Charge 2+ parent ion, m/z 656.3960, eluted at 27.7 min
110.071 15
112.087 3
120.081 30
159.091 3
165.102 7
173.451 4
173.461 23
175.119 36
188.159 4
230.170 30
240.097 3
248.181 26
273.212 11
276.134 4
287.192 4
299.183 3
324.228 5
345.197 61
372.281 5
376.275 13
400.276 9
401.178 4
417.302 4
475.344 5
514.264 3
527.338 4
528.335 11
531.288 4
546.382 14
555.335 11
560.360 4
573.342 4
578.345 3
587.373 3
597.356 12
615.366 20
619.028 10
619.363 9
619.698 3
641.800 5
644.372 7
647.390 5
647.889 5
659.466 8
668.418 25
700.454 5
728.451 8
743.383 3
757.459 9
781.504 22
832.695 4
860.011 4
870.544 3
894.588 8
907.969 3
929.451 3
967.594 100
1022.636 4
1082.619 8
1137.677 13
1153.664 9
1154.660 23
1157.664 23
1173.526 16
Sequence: (+229.16)-DPIIILQDR - very strong
Mods: a TMT 6/10/11-plex tag on the N-terminus; Elemental formula: C56[13C]4H103N14[15N]O17; Calculated monoisotopic mass: 1310.7761 Da; Share of listed intensity explained: 48%; Bond coverage: 8 of 8; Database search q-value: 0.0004; Species: Homo sapiens; Neutral mass: 1310.777 Da; Residues the ladder does not order: none
What each peak is:
- y8, 967.594
- b1, 345.197
- y1, 175.119
- tag ion, 230.170
- b4, 668.418
- b5, 781.504
- b8, 1137.677
- b3, 555.335
- y6, 757.459
- b6, 894.588
- y5, 644.372
- internal-PII, 324.228
- precursor-NH3++, 647.889
- precursor-H2O++, 647.390
- y4, 531.288
- b7, 1022.636
- y3-NH3, 401.178
- a3, 527.338
- y4-NH3, 514.264
- y7, 870.544
- imm R-NH3, 112.087

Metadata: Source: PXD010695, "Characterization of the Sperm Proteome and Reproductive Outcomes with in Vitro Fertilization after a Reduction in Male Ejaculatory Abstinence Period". Species sampled: Homo sapiens. Sample conditions: material: sperm from semen; clinical group: normal. Digestion was done with trypsin. Recorded with HCD fragmentation (instrument: Orbitrap Fusion).